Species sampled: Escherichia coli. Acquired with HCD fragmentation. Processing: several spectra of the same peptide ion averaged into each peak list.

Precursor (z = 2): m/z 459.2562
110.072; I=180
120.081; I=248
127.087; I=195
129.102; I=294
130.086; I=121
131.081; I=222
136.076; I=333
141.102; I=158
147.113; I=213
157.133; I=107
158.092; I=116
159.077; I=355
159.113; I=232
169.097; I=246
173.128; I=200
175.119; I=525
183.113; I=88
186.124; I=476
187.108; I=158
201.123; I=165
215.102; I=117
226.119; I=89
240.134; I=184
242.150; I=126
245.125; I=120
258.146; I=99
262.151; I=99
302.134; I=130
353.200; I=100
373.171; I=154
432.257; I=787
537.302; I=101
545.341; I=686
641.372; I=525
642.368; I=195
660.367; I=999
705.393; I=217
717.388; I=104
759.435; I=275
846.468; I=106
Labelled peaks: y1 +R at 175.12; y2 +S at 262.15; y4 +GI at 432.26; y5 +I at 545.34; y6 +D at 660.37; y7 +V at 759.44; y8 +S at 846.47; b2 +AS at 159.08; b3 +V at 258.15; b4 +D at 373.17; y1-NH3 at 158.09; y2-NH3 at 245.13; b3-H2O at 240.13; a2 at 131.08; SV-CO internal at 159.11; SV-H2O internal at 169.10; IS-CO internal at 173.13; IS-H2O internal at 183.11; SV internal at 187.11; IS internal at 201.12; VD internal at 215.10; SVD internal at 302.13
Best match: ASVDIGISR
Conf.: 0.99
Alternative assignments: nothing close
Intensity explained: 62% | Bonds covered: 7 of 8 | Protein's organism: Escherichia coli